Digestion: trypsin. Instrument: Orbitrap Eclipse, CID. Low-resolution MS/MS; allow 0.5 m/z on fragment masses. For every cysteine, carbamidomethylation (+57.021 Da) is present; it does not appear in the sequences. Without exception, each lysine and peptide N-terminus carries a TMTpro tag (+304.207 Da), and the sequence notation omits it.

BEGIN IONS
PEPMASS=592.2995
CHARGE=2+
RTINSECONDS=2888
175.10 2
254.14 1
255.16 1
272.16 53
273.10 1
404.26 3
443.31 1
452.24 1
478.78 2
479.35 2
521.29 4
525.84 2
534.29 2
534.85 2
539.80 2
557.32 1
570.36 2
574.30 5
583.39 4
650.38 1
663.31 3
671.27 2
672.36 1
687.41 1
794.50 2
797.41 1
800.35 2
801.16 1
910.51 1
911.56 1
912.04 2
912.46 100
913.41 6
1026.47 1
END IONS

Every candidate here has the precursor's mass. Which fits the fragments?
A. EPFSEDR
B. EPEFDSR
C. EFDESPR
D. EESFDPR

D (EESFDPR).

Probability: 0.90
Peak identities: 175.10 y1 | 272.16 y2 | 583.39 precursor-H2O 2+ | 797.41 b4 | 912.46 b5 | 913.41 b5 M+1